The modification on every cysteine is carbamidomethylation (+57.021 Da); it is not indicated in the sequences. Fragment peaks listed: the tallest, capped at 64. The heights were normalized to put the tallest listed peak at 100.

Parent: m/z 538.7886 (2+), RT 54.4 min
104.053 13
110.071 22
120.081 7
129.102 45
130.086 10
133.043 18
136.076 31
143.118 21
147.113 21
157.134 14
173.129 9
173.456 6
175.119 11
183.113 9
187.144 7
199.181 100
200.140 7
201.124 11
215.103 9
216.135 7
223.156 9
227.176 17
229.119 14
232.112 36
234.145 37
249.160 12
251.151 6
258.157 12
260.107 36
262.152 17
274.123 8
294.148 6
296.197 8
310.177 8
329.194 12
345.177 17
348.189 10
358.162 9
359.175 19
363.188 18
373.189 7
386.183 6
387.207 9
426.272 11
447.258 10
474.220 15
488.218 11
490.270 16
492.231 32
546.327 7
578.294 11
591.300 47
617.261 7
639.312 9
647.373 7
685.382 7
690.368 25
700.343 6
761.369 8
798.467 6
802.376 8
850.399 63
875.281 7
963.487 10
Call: IICVVEESK (99%)
Modifications: only the fixed ones | Formula: C46H81N11O16S | Bonds covered: 8 of 8 | Organism: Fusobacterium nucleatum | Observed mass: 1075.563 Da | Order taken from the database: none
Fragment assignments: 199.181 a2+ | 850.399 y7+ | 591.300 y5+ | 129.102 y1-H2O+ | 234.145 y2+ | 232.112 internal-CV-CO | 260.107 internal-CV | 492.231 y4+ | 690.368 y6+ | 147.113 y1+ | 359.175 internal-CVV | 133.043 Imm-C(cam) | 363.188 y3+ | 345.177 y3-H2O+ | 227.176 b2+ | 474.220 y4-H2O+ | 229.119 internal-VE | 201.124 internal-VE-CO | 488.218 internal-CVVE | 130.086 y1-NH3+ | 963.487 y8+ | 358.162 internal-VEE | 387.207 b3+ | 274.123 internal-IC | 216.135 y2-H2O+ | 373.189 internal-ICV
Probable second peptide in the scan: TFHTGGVAGAATVVNSK [z=3] - 348.189 y3+ | 386.183 b3+ | 447.258 y4+ | 546.327 y5+ | 647.373 y6+ | 700.343 b7+

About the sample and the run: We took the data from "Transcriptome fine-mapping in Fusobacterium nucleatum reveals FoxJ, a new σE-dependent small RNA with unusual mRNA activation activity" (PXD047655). Organism(s): Fusobacterium nucleatum subsp. nucleatum ATCC 23726. Experimental condition: strain: ATCC 23726; material: cells; genome: NZ_CP028109.1. Proteins were subjected to digestion with trypsin. Peptides were fragmented with HCD and the spectra were recorded on Orbitrap Fusion.